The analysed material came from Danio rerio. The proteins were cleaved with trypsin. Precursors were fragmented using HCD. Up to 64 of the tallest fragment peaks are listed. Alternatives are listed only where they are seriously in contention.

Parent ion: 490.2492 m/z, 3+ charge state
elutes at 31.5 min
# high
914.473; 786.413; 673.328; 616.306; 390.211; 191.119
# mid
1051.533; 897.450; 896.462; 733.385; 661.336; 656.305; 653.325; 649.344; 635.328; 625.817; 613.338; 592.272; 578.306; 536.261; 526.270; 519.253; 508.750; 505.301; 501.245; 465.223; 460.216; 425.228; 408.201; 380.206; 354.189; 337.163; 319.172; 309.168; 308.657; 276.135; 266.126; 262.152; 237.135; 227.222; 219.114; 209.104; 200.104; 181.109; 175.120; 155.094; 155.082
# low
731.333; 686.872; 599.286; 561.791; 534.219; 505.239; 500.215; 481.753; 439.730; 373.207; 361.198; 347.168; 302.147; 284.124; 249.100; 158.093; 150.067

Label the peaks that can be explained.
y7 at 673.328, y8 at 786.413, a2 at 191.119, y9 at 914.473, y6 at 616.306, y4 at 390.211, b2 at 219.114, internal AHQ at 337.163, y13^2 at 625.817, y14^2 at 661.336, y10^2 at 526.270, internal HQ at 266.126, y9-NH3 at 897.450, y1 at 175.120, y5 at 519.253, y3 at 319.172, y10 at 1051.533, internal AH at 209.104, internal AAHQ at 408.201, y2 at 262.152, y6^2 at 308.657, internal AGA at 200.104, internal GP at 155.082, y5-H2O at 501.245, internal AH-CO at 181.109, y7-NH3 at 656.305, y9-H2O at 896.462, b3 at 276.135, y3-NH3 at 302.147, y11^2 at 561.791, y1-NH3 at 158.093, internal GPE at 284.124

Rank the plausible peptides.
* FAGAAHQLGPEAGSR (confident)